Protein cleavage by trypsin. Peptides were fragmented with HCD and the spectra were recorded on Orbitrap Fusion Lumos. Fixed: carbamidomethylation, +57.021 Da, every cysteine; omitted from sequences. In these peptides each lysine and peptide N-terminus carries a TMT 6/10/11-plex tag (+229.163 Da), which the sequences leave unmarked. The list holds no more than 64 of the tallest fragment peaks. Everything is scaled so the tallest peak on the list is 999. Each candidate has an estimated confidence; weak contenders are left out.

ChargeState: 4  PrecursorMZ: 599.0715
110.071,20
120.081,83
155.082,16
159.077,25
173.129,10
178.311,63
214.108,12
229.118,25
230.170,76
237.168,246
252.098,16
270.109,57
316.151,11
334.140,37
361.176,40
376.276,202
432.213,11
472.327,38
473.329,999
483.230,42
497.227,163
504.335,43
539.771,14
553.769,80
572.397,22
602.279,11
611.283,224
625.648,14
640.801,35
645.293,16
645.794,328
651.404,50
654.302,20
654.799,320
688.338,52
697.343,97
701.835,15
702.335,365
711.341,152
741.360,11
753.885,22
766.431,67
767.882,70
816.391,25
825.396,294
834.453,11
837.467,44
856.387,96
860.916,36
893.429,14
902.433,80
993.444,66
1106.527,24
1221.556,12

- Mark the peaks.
  110.071  Imm-H
120.081  Imm-F
229.118  int. ID
230.170  cleaved tag
237.168  y(2)(2+)
316.151  int. IDS
376.276  y(1)
473.329  y(2)
497.227  b(6)(2+)
553.769  b(7)(2+)
572.397  y(3)
602.279  b(8)-H2O(2+)
611.283  b(8)(2+)
645.794  b(9)-H2O(2+)
654.799  b(9)(2+)
702.335  b(10)-H2O(2+)
711.341  b(10)(2+)
741.360  b(4)
767.882  b(11)(2+)
816.391  b(12)-H2O(2+)
825.396  b(12)(2+)
856.387  b(5)
860.916  b(13)(2+)
902.433  b(14)-H2O(2+)
993.444  b(6)
1106.527  b(7)
1221.556  b(8)

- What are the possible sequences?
  FCGFDHIDSLIDATVPK
Confidence in the match: 99%
Close rivals: nothing close

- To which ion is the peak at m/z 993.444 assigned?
  The ion observed at m/z 993.444 is b(6). It represents the first 6 residues (FCGFDH), charge 1+.

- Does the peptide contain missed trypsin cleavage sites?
  No, none.

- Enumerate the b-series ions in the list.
  b4, b5, b6, b7, b8, b9, b10, b11, b12 and b13.